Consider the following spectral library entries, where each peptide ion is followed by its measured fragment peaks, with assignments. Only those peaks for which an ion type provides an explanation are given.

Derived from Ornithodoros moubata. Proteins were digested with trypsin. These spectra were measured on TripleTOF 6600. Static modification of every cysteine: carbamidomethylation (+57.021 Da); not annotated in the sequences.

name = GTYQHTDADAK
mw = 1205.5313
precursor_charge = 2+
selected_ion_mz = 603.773
101.070|21 [imm(Q)]
110.071|36 [imm(H)]
129.102|95 [y1-18]
130.087|56 [y1-17]
131.082|31 [a2]
136.075|132 [imm(Y)]
147.112|98 [y1]
159.075|35 [b2]
200.140|20 [y2-18]
218.150|397 [y2]
292.129|70 [YQ internal]
304.129|88 [b3-18]
322.139|16 [b3]
333.174|31 [y3]
354.143|14 [HTD internal]
404.214|87 [y4]
429.184|13 [YQH internal]
432.188|21 [b4-18]
434.200|25 [y8-18^2+]
434.693|35 [y8-17^2+]
443.206|29 [y8^2+]
450.198|23 [b4]
519.241|51 [y5]
522.200|12 [b10-17^2+]
559.261|49 [a5]
587.256|71 [b5]
620.287|165 [y6]
688.302|39 [b6]
739.331|39 [y7-18]
757.345|289 [y7]
785.320|17 [b7-18]
803.331|70 [b7]
856.356|11 [b8-18]
867.396|19 [y8-18]
868.381|50 [y8-17]
874.369|31 [b8]
885.403|93 [y8]
971.388|105 [b9-18]
989.394|337 [b9]
1032.432|11 [a10]
1042.420|32 [b10-18]
1048.469|87 [y9]
1060.431|80 [b10]
1131.496|13 [y10-18]
1149.516|28 [y10]
1206.537|999 [p]
Certainty: 99%

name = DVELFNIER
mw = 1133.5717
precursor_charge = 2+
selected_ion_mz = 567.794
102.055|31 [imm(E)]
120.080|62 [imm(F)]
175.119|70 [y1]
187.108|856 [a2]
215.105|476 [b2]
225.124|16 [EL-18 internal]
229.118|15 [VE internal]
243.134|36 [EL internal]
262.119|22 [FN internal]
287.135|11 [y2-17]
304.162|110 [y2]
316.152|21 [a3]
326.136|16 [b3-18]
344.146|404 [b3]
375.202|14 [LFN internal]
417.246|79 [y3]
429.234|12 [a4]
457.229|112 [b4]
514.263|46 [y4-17]
531.289|311 [y4]
559.281|13 [p-17^2+]
604.295|16 [b5]
661.331|38 [y5-17]
678.357|891 [y5]
774.414|10 [y6-17]
791.441|627 [y6]
902.473|143 [y7-18]
920.484|999 [y7]
Certainty: 99%

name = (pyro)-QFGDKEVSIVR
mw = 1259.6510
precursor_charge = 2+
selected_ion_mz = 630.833
120.082|132 [imm(F)]
175.118|52 [y1]
259.108|29 [b2]
415.760|37 [y7^2+]
474.302|84 [y4]
501.784|29 [y9^2+]
573.377|132 [y5]
688.296|104 [b6]
702.413|150 [y6]
787.365|44 [b7]
830.507|37 [y7]
1260.659|999 [p]
Certainty: 99%